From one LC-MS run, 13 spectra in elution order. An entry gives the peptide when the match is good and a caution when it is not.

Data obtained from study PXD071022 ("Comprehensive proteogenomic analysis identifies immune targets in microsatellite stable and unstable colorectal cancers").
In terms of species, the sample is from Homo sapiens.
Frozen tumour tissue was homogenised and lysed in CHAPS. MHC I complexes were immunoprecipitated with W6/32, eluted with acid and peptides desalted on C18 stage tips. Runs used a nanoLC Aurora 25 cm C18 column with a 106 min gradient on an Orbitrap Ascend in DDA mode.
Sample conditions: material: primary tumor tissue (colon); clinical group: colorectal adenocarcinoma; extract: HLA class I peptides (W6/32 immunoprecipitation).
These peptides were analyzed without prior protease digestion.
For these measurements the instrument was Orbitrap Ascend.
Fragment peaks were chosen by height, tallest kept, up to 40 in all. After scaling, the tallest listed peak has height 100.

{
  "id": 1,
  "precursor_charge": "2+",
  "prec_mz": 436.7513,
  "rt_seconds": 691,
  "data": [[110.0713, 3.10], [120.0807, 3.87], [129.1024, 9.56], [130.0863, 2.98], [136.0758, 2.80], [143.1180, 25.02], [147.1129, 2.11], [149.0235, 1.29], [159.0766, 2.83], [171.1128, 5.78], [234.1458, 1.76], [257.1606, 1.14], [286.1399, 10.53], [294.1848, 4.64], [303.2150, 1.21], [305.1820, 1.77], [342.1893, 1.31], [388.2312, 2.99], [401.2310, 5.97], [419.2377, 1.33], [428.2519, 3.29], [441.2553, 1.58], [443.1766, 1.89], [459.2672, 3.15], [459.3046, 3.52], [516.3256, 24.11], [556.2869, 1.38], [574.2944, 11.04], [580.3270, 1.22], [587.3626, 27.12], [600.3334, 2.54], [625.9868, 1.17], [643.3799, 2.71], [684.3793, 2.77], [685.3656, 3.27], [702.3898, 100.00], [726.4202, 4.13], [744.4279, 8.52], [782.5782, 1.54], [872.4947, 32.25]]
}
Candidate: AVDAGGVRK
Probability: 99%
Peaks accounted for: 147.11 y1, 303.22 y2, 459.30 y4, 516.33 y5, 587.36 y6, 294.18 y6²⁺, 702.39 y7, 401.23 y8²⁺, 171.11 b2, 286.14 b3, 129.10 y1-H2O, 130.09 y1-NH3, 684.38 y7-H2O, 685.37 y7-NH3, 143.12 a2, 872.49 parent

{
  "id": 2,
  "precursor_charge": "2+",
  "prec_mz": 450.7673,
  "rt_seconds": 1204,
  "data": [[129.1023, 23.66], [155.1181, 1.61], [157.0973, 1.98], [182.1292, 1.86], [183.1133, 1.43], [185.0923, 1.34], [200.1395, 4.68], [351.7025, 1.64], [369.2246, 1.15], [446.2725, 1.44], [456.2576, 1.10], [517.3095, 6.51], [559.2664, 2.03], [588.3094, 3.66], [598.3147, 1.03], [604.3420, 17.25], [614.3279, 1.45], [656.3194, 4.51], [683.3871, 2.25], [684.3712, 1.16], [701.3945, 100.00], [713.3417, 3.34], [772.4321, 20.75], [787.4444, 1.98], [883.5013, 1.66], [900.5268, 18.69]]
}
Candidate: KAPSAARSL
Probability: 99%
Peaks accounted for: 446.27 y4, 517.31 y5, 604.34 y6, 701.39 y7, 772.43 y8, 200.14 b2, 683.39 y7-H2O, 684.37 y7-NH3, 182.13 b2-H2O, 183.11 b2-NH3, 900.53 parent, 157.10 PS-CO internal, 185.09 PS internal

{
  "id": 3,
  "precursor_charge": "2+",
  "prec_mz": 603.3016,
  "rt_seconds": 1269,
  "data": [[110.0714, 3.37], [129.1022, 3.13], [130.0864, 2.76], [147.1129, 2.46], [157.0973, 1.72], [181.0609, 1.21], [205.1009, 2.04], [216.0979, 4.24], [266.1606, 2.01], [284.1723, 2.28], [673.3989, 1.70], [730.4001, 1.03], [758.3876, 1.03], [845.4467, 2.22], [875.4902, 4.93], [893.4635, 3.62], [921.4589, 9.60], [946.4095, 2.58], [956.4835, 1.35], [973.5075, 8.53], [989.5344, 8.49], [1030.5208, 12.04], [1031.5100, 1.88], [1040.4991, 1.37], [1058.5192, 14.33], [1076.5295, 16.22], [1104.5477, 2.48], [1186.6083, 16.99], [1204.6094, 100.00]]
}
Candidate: TMQGDREQLK
Probability: 90%
Peaks accounted for: 147.11 y1, 673.40 y5, 845.45 y7, 973.51 y8, 1104.55 y9, 946.41 b8, 129.10 y1-H2O, 130.09 y1-NH3, 956.48 y8-NH3, 205.10 a2

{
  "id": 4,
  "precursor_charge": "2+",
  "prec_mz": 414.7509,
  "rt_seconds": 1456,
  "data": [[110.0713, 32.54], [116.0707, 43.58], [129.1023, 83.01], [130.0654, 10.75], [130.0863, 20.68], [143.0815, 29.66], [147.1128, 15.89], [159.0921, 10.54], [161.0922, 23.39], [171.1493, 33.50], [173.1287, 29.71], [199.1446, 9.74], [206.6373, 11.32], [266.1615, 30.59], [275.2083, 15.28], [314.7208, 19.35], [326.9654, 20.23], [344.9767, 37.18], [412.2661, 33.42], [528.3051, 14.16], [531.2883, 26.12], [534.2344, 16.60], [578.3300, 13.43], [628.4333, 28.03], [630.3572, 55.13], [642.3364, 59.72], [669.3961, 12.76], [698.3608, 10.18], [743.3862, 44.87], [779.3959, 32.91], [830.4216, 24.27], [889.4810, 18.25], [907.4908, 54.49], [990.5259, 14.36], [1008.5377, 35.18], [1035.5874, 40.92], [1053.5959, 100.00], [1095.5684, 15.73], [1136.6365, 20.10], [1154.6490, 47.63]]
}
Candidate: VVVGGGGVGK
Probability: 85%
Peaks accounted for: 147.11 y1, 531.29 y7, 630.36 y8, 199.14 b2, 129.10 y1-H2O, 130.09 y1-NH3, 171.15 a2

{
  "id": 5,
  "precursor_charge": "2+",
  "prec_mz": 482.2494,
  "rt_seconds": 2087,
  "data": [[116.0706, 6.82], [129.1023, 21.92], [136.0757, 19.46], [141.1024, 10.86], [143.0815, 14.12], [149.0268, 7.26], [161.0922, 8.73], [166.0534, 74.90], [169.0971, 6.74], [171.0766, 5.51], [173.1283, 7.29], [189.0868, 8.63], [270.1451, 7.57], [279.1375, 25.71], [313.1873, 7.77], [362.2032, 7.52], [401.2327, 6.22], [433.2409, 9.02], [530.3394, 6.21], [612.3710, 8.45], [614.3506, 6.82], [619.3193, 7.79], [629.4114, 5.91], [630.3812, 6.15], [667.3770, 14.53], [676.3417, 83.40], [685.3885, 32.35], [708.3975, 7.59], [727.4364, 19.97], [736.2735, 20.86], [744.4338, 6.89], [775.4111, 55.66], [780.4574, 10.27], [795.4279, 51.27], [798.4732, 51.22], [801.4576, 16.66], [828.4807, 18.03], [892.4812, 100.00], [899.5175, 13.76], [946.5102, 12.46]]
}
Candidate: STVGWASQK
Probability: 99%
Peaks accounted for: 362.20 y3, 433.24 y4, 619.32 y5, 676.34 y6, 775.41 y7, 189.09 b2, 129.10 y1-H2O, 171.08 b2-H2O, 270.15 b3-H2O, 161.09 a2

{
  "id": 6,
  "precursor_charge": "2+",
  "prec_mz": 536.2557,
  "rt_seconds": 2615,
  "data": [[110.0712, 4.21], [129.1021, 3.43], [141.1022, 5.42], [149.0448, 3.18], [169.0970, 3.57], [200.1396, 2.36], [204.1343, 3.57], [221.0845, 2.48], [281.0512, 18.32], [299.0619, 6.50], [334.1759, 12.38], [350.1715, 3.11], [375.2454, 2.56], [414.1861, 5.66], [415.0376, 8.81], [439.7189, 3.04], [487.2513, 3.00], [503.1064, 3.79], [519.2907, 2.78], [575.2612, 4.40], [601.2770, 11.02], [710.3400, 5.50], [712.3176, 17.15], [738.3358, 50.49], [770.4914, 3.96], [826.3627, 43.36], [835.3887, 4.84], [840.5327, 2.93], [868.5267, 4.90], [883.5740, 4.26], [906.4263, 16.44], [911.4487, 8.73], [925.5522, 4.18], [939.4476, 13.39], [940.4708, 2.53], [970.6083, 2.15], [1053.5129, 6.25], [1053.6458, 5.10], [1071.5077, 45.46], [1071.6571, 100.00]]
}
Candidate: RSMPEHPAF
Probability: 95%
Peaks accounted for: 334.18 y3, 601.28 b5, 738.34 b6, 835.39 b7, 906.43 b8, 710.34 a6, 1071.51 parent, 110.07 H immonium

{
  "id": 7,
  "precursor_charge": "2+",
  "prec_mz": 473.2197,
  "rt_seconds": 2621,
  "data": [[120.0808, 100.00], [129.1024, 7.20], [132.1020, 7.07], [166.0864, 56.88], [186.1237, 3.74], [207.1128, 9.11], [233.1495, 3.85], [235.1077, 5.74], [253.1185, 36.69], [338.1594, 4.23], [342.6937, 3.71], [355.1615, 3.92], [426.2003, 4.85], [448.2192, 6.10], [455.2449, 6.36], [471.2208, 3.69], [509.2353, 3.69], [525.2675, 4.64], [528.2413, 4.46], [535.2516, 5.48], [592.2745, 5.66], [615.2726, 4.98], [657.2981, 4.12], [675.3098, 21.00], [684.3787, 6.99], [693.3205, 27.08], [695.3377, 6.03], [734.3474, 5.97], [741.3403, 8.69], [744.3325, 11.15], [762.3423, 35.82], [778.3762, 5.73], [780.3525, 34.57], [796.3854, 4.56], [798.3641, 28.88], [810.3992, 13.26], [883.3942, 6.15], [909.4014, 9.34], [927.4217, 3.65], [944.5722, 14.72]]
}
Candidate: FGKDSGTSF
Probability: 99%
Peaks accounted for: 166.09 y1, 253.12 y2, 741.34 y7, 798.36 y8, 448.22 b4, 535.25 b5, 592.27 b6, 693.32 b7, 780.35 b8, 235.11 y2-H2O, 675.31 b7-H2O, 338.16 b7-H2O²⁺, 762.34 b8-H2O, 186.12 GK internal, 120.08 F immonium

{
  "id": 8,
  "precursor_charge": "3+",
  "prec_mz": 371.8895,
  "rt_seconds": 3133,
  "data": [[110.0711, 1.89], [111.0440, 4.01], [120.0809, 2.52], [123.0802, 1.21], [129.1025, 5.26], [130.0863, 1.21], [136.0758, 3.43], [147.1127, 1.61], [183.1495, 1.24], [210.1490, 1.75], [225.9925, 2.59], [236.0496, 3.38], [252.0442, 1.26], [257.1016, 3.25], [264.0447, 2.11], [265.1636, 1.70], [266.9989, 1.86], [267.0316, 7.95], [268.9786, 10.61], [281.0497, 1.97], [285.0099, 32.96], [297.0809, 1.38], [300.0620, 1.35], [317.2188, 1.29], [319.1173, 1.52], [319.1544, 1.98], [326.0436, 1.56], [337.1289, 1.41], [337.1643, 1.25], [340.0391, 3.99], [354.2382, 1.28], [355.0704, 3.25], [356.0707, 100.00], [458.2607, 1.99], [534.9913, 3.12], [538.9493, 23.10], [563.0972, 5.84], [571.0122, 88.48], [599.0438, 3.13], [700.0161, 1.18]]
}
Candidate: KTIDPELLGK
Probability: 90%
Peaks accounted for: 147.11 y1, 317.22 y3, 458.26 b4, 129.10 y1-H2O, 130.09 y1-NH3

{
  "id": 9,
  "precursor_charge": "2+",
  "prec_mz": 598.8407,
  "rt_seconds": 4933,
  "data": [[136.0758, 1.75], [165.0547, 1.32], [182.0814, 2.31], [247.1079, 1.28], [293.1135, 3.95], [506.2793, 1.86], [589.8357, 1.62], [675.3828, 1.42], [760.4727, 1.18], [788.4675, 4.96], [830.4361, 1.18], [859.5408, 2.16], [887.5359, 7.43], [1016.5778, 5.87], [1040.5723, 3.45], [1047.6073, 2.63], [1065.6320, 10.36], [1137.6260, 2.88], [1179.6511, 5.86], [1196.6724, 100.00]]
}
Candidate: KFDKVGLVQY
Probability: 90%
Peaks accounted for: 182.08 y1, 675.38 b6, 788.47 b7, 887.54 b8, 293.11 y2-NH3, 760.47 a7, 859.54 a8, 589.84 parent-H2O²⁺, 1196.67 parent, 136.08 Y immonium

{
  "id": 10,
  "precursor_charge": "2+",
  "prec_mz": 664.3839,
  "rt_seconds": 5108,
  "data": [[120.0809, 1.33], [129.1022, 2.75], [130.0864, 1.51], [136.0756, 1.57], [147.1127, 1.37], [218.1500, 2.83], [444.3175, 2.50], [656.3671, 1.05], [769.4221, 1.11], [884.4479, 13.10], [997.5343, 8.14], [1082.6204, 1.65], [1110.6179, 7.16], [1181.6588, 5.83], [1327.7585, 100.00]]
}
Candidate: RLEELQDILAK
Probability: 75%
Other candidates: RIQELEDLLAK, probability 15%
Another sequence also explains some of the peaks.
Peaks accounted for (top candidate): 147.11 y1, 218.15 y2, 444.32 y4, 769.42 b6, 884.45 b7, 997.53 b8, 1110.62 b9, 1181.66 b10, 129.10 y1-H2O, 130.09 y1-NH3, 1082.62 a9, 1327.76 parent

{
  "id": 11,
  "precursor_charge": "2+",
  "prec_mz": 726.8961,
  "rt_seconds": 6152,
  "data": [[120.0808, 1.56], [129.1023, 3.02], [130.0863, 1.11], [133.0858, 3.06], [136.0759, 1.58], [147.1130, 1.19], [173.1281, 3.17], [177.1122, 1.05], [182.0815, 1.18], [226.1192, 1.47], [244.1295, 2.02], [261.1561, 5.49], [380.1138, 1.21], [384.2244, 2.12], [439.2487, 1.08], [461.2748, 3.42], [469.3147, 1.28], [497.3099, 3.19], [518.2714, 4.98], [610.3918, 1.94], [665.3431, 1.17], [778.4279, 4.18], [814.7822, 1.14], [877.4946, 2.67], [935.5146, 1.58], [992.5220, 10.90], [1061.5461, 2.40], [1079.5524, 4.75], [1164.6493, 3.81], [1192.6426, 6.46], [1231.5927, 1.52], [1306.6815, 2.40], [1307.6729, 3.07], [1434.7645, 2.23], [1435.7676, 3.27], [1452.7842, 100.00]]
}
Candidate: RVFDFLVDSINK
Probability: 99%
Peaks accounted for: 147.11 y1, 261.16 y2, 461.27 y4, 935.51 y8, 518.27 b4, 665.34 b5, 778.43 b6, 877.49 b7, 439.25 b7²⁺, 992.52 b8, 1079.55 b9, 1192.64 b10, 1306.68 b11, 129.10 y1-H2O, 130.09 y1-NH3, 244.13 y2-NH3, 1061.55 b9-H2O, 1164.65 a10, 1452.78 parent, 120.08 F immonium

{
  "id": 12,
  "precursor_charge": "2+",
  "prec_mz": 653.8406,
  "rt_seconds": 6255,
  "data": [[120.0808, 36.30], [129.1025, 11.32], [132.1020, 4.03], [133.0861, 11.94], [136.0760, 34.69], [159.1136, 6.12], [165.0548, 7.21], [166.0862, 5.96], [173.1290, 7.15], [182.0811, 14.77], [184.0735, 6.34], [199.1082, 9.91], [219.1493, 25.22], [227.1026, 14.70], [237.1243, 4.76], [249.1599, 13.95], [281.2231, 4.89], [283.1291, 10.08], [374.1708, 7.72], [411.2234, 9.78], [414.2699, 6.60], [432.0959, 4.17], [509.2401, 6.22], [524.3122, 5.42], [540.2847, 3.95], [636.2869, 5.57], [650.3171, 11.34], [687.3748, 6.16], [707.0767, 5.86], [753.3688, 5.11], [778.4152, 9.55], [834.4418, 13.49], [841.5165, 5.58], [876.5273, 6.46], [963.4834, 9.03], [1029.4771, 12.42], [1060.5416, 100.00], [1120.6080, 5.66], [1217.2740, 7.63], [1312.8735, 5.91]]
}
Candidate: VFPEFYLKTY
Probability: 99%
Peaks accounted for: 182.08 y1, 283.13 y2, 411.22 y3, 524.31 y4, 687.37 y5, 834.44 y6, 963.48 y7, 1060.54 y8, 219.15 a2, 199.11 PE-CO internal, 227.10 PE internal, 374.17 FPE internal, 650.32 PEFYL internal, 778.42 PEFYLK internal, 120.08 F immonium, 136.08 Y immonium

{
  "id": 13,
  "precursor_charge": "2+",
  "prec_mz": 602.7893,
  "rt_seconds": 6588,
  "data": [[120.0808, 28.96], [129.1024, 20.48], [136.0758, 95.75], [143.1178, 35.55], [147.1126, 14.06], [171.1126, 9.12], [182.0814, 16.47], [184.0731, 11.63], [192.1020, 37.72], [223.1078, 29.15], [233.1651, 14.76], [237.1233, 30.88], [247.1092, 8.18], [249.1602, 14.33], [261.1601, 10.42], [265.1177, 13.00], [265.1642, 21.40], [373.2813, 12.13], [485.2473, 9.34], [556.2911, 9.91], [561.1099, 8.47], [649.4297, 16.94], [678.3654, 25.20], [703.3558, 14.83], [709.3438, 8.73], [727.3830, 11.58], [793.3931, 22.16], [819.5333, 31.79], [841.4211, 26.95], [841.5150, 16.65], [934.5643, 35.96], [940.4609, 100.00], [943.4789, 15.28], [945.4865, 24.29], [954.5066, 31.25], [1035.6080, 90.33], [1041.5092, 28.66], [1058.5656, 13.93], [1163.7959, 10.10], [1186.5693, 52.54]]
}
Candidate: YTFDWTMLK
Probability: 99%
Peaks accounted for: 147.11 y1, 678.37 y5, 793.39 y6, 940.46 y7, 1041.51 y8, 265.12 b2, 129.10 y1-H2O, 247.11 b2-H2O, 237.12 a2, 120.08 F immonium, 136.08 Y immonium